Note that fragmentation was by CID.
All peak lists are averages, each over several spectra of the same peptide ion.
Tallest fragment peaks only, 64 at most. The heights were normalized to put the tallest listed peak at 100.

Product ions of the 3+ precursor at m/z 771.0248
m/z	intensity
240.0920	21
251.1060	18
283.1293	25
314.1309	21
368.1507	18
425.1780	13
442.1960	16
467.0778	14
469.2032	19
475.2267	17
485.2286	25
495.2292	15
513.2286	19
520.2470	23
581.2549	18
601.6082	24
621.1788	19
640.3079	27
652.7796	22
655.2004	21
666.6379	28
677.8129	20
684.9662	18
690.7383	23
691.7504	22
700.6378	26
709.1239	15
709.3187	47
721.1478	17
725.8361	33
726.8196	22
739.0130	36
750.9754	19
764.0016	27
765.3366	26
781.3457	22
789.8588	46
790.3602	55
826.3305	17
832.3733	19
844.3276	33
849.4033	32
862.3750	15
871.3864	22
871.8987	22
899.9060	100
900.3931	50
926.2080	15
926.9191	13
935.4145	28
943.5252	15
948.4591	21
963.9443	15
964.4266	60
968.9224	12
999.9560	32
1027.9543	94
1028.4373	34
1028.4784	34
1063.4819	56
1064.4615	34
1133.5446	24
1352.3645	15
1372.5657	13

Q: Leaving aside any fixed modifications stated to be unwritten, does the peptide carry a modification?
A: None.

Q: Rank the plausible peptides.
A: NAAGAGAGYGAPYGGGAVQQHDGHK
ID confidence: 0.99

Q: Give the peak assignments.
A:
240.0920 b3-NH3
314.1309 b4
368.1507 b5-NH3
425.1780 b6-NH3
442.1960 b6
495.2292 b7-H2O
513.2286 b7
709.3187 y23+++
725.8361 y14++
765.3366 prec-NH3+++
781.3457 y16-NH3++
789.8588 y16++
790.3602 b10
832.3733 y7-NH3
844.3276 b11-NH3
849.4033 y7
862.3750 y17-H2O++
871.3864 y17++
871.8987 y17++ isotope
899.9060 y18++
900.3931 y18++ isotope
926.9191 y19-NH3++
935.4145 y19++
948.4591 y8
963.9443 y20++
1027.9543 y22++
1063.4819 y23++
1133.5446 y11